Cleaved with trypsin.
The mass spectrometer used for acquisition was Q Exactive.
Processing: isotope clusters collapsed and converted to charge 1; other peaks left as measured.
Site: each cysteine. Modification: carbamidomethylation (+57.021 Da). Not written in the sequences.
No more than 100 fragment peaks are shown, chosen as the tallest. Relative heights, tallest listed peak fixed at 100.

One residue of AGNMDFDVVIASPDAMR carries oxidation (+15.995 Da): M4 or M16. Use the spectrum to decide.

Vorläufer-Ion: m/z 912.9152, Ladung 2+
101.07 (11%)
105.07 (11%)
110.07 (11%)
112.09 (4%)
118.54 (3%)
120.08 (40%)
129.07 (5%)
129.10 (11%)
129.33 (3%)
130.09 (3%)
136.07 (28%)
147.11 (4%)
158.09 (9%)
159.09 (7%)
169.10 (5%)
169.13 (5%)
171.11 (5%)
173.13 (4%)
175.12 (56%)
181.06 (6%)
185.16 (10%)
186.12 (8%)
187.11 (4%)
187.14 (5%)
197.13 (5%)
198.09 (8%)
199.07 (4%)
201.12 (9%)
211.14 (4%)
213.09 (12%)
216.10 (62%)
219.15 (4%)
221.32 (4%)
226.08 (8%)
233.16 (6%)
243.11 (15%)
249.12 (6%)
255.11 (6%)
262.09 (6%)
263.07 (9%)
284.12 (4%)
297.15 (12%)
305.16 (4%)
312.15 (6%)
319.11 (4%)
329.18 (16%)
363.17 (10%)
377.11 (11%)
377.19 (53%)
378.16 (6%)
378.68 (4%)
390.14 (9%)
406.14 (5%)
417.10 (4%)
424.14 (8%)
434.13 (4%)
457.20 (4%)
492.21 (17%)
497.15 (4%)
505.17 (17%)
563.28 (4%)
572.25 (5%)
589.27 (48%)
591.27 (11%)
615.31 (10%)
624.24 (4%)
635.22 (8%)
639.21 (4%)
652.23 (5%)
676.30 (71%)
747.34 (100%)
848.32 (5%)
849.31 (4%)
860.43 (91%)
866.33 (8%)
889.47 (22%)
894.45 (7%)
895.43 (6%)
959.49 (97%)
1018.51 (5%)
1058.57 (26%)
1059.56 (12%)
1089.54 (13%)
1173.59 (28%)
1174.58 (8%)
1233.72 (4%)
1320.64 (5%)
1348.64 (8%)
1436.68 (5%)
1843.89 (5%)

Localization to M4 is in line with y7 at 747.34, y8 at 860.43 and y9 at 959.49; localization to M16 is not. Site = M4; peptide = AGNM[Oxidation]DFDVVIASPDAMR.

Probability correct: 0.99
Annotated peaks: 175.12 y1; 377.19 y3; 589.27 y5; 676.30 y6; 747.34 y7; 860.43 y8; 959.49 y9; 1058.57 y10; 1173.59 y11; 1320.64 y12; 129.07 b2; 243.11 b3; 390.14 b4; 505.17 b5; 652.23 b6; 866.33 b8; 158.09 y1-NH3; 572.25 y5-NH3; 226.08 b3-NH3; 635.22 b6-NH3; 848.32 b8-H2O; 849.31 b8-NH3; 101.07 a2; 624.24 a6; 213.09 int. PD; 262.09 int. NM[Oxidation]; 263.07 int. M[Oxidation]D; 284.12 int. PDA; 319.11 int. GNM[Oxidation]; 377.11 int. NM[Oxidation]D; 434.13 int. GNM[Oxidation]D; 112.09 imm(R-NH3); 120.08 imm(F)